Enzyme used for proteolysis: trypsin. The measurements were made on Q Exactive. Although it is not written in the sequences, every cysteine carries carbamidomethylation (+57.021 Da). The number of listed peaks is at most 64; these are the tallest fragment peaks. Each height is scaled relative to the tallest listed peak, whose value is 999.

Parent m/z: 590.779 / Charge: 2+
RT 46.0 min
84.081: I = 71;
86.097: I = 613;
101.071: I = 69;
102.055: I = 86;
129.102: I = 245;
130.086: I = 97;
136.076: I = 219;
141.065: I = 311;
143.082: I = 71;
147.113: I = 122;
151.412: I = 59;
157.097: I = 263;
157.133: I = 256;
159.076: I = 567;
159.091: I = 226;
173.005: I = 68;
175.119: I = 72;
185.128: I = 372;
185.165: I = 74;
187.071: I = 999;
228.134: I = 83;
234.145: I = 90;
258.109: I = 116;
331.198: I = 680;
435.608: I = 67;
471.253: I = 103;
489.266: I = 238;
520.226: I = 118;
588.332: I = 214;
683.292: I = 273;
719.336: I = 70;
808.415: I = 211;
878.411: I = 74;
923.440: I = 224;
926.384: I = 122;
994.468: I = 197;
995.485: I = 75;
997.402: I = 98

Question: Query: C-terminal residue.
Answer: Lysine, K.

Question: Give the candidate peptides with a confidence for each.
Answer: GEADGYVGTPSK
Conf.: confident

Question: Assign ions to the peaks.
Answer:
y1+	147.113
y2+	234.145
y3+	331.198
y5+	489.266
y6+	588.332
y8+	808.415
y9+	923.440
y10+	994.468
b2+	187.071
b3+	258.109
y1-H2O+	129.102
y1-NH3+	130.086
y5-H2O+	471.253
a2+	159.076
int. VG	157.097
imm. K-NH3	84.081
imm. E	102.055
imm. Y	136.076

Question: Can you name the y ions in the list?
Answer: y1, y2, y3, y5, y6, y8, y9 and y10.

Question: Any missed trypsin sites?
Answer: The peptide contains none.

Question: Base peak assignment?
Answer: m/z 187.071 is labelled b2+, which refers to the first 2 residues (GE), charge 1+.

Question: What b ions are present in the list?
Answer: b2 and b3.